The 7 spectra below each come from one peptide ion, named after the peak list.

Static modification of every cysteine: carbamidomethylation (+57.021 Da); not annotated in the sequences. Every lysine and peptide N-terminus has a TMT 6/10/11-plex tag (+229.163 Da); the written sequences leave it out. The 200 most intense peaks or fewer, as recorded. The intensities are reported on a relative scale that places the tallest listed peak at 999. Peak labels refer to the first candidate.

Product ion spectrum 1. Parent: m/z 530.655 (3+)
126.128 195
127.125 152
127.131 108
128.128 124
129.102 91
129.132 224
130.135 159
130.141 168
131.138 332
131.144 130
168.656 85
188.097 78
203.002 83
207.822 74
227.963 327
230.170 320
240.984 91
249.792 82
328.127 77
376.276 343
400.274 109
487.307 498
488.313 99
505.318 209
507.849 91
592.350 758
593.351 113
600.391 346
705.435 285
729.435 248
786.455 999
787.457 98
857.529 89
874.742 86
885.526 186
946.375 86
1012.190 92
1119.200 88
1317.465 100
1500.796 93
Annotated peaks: y1 at 376.276 | y2 at 505.318 | y3 at 592.350 | y4 at 705.435 | b2 at 400.274 | b3 at 487.307 | b4 at 600.391 | b5 at 729.435 | b6 at 786.455 | b7 at 885.526 | a7 at 857.529 | cleaved tag at 230.170 | reporter at 126.128 | reporter at 127.125 | reporter at 127.131 | reporter at 128.128 | reporter at 129.132 | reporter at 130.135 | reporter at 130.141 | reporter at 131.138 | reporter at 131.144 | b3 13C at 488.313 | y3 13C at 593.351 | b6 13C at 787.457
Peptide: GLSLEGVLSEK
Posterior probability: 99%
Cleavages seen: 9 of 10; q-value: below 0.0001; Neutral mass: 1588.943 Da; Order not shown by the fragments: G1-L2

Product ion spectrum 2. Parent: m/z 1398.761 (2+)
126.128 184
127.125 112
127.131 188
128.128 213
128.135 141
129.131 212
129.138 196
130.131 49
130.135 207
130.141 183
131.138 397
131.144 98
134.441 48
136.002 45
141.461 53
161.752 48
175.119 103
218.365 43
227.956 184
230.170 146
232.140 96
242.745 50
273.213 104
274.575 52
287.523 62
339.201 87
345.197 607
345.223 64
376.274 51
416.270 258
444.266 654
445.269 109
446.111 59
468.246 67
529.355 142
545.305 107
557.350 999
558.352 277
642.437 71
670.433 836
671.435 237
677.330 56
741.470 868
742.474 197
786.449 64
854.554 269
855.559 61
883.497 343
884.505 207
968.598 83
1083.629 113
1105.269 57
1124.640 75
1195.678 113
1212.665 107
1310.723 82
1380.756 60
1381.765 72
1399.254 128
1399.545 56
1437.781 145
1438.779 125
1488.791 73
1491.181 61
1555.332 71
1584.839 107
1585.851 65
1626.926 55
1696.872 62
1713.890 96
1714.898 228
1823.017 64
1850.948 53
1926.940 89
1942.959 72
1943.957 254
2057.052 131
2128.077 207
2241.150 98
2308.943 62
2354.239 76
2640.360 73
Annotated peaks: y1 at 175.119 | y2 at 232.140 | y3 at 345.223 | y5 at 545.305 | y7 at 786.449 | y8 at 883.497 | y10 at 1124.640 | y11 at 1195.678 | y13 at 1380.756 | y14 at 1437.781 | y15 at 1584.839 | y16 at 1713.890 | y18 at 1942.959 | b1 at 345.197 | b2 at 444.266 | b3 at 557.350 | b4 at 670.433 | b5 at 741.470 | b6 at 854.554 | b7 at 968.598 | b8 at 1083.629 | b9 at 1212.665 | y16-NH3 at 1696.872 | a2 at 416.270 | a3 at 529.355 | a4 at 642.437 | int. IQP at 339.201 | int. PLQE at 468.246 | cleaved tag at 230.170 | reporter at 126.128 | reporter at 127.125 | reporter at 127.131 | reporter at 128.128 | reporter at 128.135 | reporter at 129.131 | reporter at 129.138 | reporter at 130.131 | reporter at 130.135 | reporter at 130.141 | reporter at 131.138 | reporter at 131.144 | b2 13C at 445.269 | b3 13C at 558.352 | b4 13C at 671.435 | b5 13C at 742.474 | b6 13C at 855.559 | y8 13C at 884.505 | y13 13C at 1381.765 | y14 13C at 1438.779 | y15 13C at 1585.851
Peptide: DVLLAINDEFGANAIQPLQEALGR
Posterior probability: 99%
Cleavages seen: 19 of 23; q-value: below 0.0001; Neutral mass: 2795.507 Da; Order not shown by the fragments: A12-N13, I15-Q16, L18-Q19, E20-A21

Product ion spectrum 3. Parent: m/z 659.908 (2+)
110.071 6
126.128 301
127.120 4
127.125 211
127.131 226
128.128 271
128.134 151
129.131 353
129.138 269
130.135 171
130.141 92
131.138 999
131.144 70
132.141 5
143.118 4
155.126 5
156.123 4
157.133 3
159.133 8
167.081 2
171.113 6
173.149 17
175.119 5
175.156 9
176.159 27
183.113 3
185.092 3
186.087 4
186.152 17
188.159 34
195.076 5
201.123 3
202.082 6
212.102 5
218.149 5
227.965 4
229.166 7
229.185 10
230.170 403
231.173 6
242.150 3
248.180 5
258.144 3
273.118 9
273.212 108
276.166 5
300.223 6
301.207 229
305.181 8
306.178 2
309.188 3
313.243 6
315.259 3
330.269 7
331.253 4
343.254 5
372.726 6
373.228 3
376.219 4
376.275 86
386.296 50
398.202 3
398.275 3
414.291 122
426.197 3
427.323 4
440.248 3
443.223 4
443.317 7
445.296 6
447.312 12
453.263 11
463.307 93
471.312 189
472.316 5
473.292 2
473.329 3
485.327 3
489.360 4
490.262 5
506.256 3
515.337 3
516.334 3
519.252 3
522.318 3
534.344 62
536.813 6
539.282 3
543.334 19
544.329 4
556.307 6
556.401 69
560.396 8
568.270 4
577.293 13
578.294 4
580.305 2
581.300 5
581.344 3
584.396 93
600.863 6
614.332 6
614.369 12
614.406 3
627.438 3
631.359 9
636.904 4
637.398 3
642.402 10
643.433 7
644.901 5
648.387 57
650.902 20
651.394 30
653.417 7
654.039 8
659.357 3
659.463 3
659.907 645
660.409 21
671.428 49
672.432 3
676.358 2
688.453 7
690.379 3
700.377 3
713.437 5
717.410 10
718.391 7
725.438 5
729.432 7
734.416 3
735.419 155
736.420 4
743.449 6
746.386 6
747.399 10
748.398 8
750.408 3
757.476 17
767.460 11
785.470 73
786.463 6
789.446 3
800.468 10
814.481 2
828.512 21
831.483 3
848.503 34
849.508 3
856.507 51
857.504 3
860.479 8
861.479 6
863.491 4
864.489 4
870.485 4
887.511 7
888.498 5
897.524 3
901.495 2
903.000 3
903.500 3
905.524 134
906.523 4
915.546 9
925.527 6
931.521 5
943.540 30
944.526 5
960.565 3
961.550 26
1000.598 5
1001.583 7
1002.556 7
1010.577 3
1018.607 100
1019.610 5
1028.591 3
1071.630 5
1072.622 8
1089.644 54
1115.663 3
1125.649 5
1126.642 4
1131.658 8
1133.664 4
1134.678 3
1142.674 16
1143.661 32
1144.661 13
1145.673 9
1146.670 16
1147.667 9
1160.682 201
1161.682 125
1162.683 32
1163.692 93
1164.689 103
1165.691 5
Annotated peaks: y1 at 376.275 | y2 at 463.307 | y3 at 534.344 | y4 at 648.387 | y5 at 735.419 | y6 at 848.503 | y7 at 905.524 | y7(2+) at 453.263 | y8 at 1018.607 | b1 at 301.207 | b2 at 414.291 | b3 at 471.312 | b4 at 584.396 | b5 at 671.428 | b6 at 785.470 | b7 at 856.507 | b8 at 943.540 | y2-H2O at 445.296 | y3-H2O at 516.334 | y4-NH3 at 631.359 | y5-H2O at 717.410 | y5-NH3 at 718.391 | y6-NH3 at 831.483 | y7-H2O at 887.511 | y7-NH3 at 888.498 | y8-H2O at 1000.598 | y8-NH3 at 1001.583 | b5-H2O at 653.417 | b6-H2O at 767.460 | b8-H2O at 925.527 | a1 at 273.212 | a2 at 386.296 | a3 at 443.317 | a4 at 556.401 | a5 at 643.433 | a6 at 757.476 | a7 at 828.512 | a8 at 915.546 | precursor-H2O(2+) at 650.902 | precursor-NH3(2+) at 651.394 | precursor(2+) at 659.907 | int. LG-CO at 143.118 | int. LG at 171.113 | int. IS-H2O at 183.113 | int. NA at 186.087 | int. IS at 201.123 | int. SN at 202.082 | int. GIS at 258.144 | int. SNA at 273.118 | cleaved tag at 230.170 | reporter at 126.128 | reporter at 127.120 | reporter at 127.125 | reporter at 127.131 | reporter at 128.128 | reporter at 128.134 | reporter at 129.131 | reporter at 129.138 | reporter at 130.135 | reporter at 130.141 | reporter at 131.138 | reporter at 131.144 | reporter 13C at 132.141 | cleaved tag 13C at 231.173 | b3 13C at 472.316 | precursor(2+) 13C at 660.409 | b5 13C at 672.432 | y5 13C at 736.420 | y6 13C at 849.508 | b7 13C at 857.504 | y7 13C at 906.523 | y8 13C at 1019.610
Peptide: ALGISNASK
Posterior probability: 99%
Cleavages seen: 8 of 8; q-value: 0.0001; Neutral mass: 1317.801 Da; Order not shown by the fragments: none

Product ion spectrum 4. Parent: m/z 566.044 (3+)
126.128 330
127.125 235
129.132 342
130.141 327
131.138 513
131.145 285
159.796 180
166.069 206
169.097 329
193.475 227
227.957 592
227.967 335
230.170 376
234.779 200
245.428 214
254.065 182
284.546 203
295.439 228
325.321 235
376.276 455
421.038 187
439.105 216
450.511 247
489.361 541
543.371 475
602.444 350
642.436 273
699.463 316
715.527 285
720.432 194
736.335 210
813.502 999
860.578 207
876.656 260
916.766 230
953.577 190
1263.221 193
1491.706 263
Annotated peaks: y1 at 376.276 | y2 at 489.361 | y3 at 602.444 | y4 at 715.527 | b3 at 543.371 | b4 at 642.436 | b5 at 699.463 | b6 at 813.502 | cleaved tag at 230.170 | reporter at 126.128 | reporter at 127.125 | reporter at 129.132 | reporter at 130.141 | reporter at 131.138 | reporter at 131.145
Peptide: LSLVGNPAILLK
Posterior probability: 99%
Cleavages seen: 8 of 11; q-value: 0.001; Neutral mass: 1695.110 Da; Order not shown by the fragments: L1-L3, P7-A8

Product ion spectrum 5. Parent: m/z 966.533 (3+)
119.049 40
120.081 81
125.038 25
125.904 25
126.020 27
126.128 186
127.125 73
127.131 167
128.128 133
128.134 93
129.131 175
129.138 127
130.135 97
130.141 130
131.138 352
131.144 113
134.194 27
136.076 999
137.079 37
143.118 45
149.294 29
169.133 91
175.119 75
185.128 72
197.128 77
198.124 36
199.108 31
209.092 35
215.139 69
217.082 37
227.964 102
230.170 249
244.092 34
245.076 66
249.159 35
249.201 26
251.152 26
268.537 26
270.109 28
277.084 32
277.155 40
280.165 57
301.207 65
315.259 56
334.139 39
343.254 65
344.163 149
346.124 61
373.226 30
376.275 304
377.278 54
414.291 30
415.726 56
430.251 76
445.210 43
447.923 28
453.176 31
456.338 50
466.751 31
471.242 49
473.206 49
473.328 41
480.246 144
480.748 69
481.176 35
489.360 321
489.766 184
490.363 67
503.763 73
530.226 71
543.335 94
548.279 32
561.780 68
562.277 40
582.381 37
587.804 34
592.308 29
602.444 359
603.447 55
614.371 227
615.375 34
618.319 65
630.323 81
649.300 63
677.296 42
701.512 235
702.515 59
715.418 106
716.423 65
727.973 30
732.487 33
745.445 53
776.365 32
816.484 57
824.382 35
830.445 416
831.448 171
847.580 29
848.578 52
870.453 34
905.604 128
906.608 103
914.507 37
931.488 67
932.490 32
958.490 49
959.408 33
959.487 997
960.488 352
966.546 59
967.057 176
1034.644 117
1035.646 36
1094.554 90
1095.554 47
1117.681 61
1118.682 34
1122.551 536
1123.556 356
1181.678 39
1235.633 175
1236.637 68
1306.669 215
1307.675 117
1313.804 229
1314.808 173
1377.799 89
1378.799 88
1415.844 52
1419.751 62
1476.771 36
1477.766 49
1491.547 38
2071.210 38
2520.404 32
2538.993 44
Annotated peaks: y1 at 376.275 | y2 at 489.360 | y3 at 602.444 | y4 at 701.512 | y5 at 848.578 | y6 at 905.604 | y7 at 1034.644 | y8 at 1181.678 | y10 at 1377.799 | b1 at 301.207 | b2 at 430.251 | b3 at 543.335 | b4 at 614.371 | b5 at 715.418 | b6 at 830.445 | b7 at 959.487 | b8 at 1122.551 | b9 at 1235.633 | b10 at 1306.669 | b11 at 1419.751 | y8-CH4SO at 1117.681 | y10-CH4SO at 1313.804 | a7 at 931.488 | a8 at 1094.554 | int. PV-CO at 169.133 | int. LA at 185.128 | int. PV at 197.128 | int. TP at 199.108 | int. LT at 215.139 | int. TD at 217.082 | int. DE at 245.076 | int. YL-CO at 249.159 | int. M(ox)E at 277.084 | int. YL at 277.155 | int. EGF at 334.139 | int. PVM(ox) at 344.163 | int. TDE at 346.124 | int. TPVM(ox) at 445.210 | int. PVM(ox)E at 473.206 | int. M(ox)EGF at 481.176 | int. PVM(ox)EG at 530.226 | int. PVM(ox)EGF at 677.296 | imm(F) at 120.081 | imm(Y) at 136.076 | cleaved tag at 230.170 | reporter at 126.128 | reporter at 127.125 | reporter at 127.131 | reporter at 128.128 | reporter at 128.134 | reporter at 129.131 | reporter at 129.138 | reporter at 130.135 | reporter at 130.141 | reporter at 131.138 | reporter at 131.144 | imm(Y) 13C at 137.079 | y1 13C at 377.278 | y2 13C at 490.363 | y3 13C at 603.447 | b4 13C at 615.375 | y4 13C at 702.515 | b5 13C at 716.423 | b6 13C at 831.448 | y6 13C at 906.608 | a7 13C at 932.490 | b7 13C at 960.488 | y7 13C at 1035.646 | a8 13C at 1095.554 | y8-CH4SO 13C at 1118.682 | b8 13C at 1123.556 | b9 13C at 1236.637 | b10 13C at 1307.675 | y10-CH4SO 13C at 1314.808 | y10 13C at 1378.799
Peptide: AELATDEYLALTPVM(ox)EGFVILK
Posterior probability: 99%
Cleavages seen: 20 of 21; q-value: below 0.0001; Neutral mass: 2896.577 Da; Order not shown by the fragments: P13-V14

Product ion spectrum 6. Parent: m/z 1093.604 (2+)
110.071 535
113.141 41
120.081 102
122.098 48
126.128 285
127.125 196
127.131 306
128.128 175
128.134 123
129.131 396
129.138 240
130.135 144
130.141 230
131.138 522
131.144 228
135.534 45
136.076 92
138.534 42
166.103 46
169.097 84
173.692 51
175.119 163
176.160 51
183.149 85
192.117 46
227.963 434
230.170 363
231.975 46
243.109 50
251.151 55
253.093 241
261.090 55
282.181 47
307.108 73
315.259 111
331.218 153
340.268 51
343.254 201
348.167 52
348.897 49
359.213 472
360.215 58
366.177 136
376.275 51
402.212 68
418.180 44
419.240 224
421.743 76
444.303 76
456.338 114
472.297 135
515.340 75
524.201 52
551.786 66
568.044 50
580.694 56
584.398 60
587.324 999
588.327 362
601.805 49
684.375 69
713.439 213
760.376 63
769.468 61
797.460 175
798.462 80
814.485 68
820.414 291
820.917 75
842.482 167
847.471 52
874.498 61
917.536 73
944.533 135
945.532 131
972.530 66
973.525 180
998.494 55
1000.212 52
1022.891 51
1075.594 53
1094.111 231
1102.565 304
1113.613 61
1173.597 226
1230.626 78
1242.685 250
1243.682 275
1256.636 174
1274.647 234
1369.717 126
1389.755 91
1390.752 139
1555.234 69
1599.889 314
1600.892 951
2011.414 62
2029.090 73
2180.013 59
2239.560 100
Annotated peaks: y1 at 175.119 | y3 at 419.240 | y7 at 847.471 | y11 at 1242.685 | y12 at 1389.755 | y14 at 1599.889 | b1 at 359.213 | b2 at 472.297 | b3 at 587.324 | b4 at 684.375 | b5 at 797.460 | b6 at 944.533 | y3-NH3 at 402.212 | a1 at 331.218 | a2 at 444.303 | a5 at 769.468 | int. PAI at 282.181 | imm(F) at 120.081 | cleaved tag at 230.170 | reporter at 126.128 | reporter at 127.125 | reporter at 127.131 | reporter at 128.128 | reporter at 128.134 | reporter at 129.131 | reporter at 129.138 | reporter at 130.135 | reporter at 130.141 | reporter at 131.138 | reporter at 131.144 | b1 13C at 360.215 | b3 13C at 588.327 | b5 13C at 798.462 | b6 13C at 945.532 | y11 13C at 1243.682 | y12 13C at 1390.752
Peptide: ELDPLFPAINSELVPFR
Posterior probability: 99%
Cleavages seen: 9 of 16; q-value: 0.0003; Neutral mass: 2185.193 Da; Order not shown by the fragments: P7-N10, S11-V14, P15-F16

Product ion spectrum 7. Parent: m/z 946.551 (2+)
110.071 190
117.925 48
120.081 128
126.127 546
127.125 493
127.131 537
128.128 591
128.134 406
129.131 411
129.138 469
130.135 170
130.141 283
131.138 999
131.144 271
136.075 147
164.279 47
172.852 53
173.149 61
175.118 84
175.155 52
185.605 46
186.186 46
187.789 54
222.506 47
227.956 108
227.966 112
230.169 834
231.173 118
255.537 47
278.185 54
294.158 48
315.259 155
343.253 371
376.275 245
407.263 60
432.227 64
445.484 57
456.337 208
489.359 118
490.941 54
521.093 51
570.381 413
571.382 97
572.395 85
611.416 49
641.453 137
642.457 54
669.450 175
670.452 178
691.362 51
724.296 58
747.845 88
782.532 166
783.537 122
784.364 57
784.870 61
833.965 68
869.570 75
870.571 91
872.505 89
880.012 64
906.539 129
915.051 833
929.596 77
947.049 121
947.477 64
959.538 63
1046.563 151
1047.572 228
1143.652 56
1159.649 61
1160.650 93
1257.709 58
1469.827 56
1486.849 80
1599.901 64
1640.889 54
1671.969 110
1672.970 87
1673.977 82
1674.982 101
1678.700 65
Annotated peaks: y1 at 376.275 | y2 at 489.359 | b1 at 343.253 | b2 at 456.337 | b3 at 570.381 | b4 at 669.450 | b5 at 782.532 | b6 at 869.570 | y3-CH4SO at 572.395 | y6-CH4SO at 872.505 | y7-CH4SO at 959.538 | y8-CH4SO at 1046.563 | y9-CH4SO at 1159.649 | a1 at 315.259 | a4 at 641.453 | cleaved tag at 230.169 | reporter at 126.127 | reporter at 127.125 | reporter at 127.131 | reporter at 128.128 | reporter at 128.134 | reporter at 129.131 | reporter at 129.138 | reporter at 130.135 | reporter at 130.141 | reporter at 131.138 | reporter at 131.144 | cleaved tag 13C at 231.173 | b3 13C at 571.382 | a4 13C at 642.457 | b5 13C at 783.537
Peptide: LLNVISSGENM(ox)LK
Posterior probability: 99%
Cleavages seen: 8 of 12; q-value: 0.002; Neutral mass: 1891.087 Da; Order not shown by the fragments: S7-M11

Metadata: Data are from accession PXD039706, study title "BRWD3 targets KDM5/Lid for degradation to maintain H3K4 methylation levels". Organism of origin: Drosophila melanogaster. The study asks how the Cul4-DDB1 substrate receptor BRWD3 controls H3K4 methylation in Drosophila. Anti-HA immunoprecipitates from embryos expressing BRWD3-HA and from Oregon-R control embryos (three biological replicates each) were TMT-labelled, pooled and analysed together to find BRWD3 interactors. The proteins were cleaved with trypsin. Instrument: Orbitrap Fusion; fragmentation: HCD.